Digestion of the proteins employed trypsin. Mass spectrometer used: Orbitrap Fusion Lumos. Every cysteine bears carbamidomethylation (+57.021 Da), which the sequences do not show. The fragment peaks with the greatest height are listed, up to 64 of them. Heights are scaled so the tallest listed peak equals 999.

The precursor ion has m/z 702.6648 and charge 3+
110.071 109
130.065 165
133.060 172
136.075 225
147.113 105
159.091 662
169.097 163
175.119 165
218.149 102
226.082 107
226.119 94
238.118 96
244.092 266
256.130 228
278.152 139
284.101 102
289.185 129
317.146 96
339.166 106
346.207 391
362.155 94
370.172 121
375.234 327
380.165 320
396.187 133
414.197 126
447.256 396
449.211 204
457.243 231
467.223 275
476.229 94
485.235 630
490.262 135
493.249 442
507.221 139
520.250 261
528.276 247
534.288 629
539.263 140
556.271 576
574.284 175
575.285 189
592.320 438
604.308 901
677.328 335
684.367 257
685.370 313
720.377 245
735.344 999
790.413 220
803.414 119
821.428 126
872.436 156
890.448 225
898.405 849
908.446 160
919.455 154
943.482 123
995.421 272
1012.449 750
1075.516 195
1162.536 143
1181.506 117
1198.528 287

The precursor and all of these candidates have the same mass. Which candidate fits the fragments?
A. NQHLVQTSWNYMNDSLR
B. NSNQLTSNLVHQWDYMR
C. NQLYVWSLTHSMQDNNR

A. For the b and y ions, the match counts are 14 for A, 2 for B and 1 for C.

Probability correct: 0.99
Annotation: 110.071 imm H | 136.075 imm Y | 159.091 imm W | 175.119 y1 | 226.082 b2-NH3 | 317.146 internal QTS | 362.155 b3-H2O | 375.234 y3 | 380.165 b3 | 476.229 b4-NH3 | 490.262 y4 | 493.249 b4 | 539.263 b9-NH3^2 | 575.285 b5-NH3 | 592.320 b5 | 604.308 y5 | 720.377 b6 | 735.344 y6 | 803.414 b7-H2O | 821.428 b7 | 890.448 b8-H2O | 898.405 y7 | 908.446 b8 | 995.421 y8-NH3 | 1012.449 y8 | 1181.506 y9-NH3 | 1198.528 y9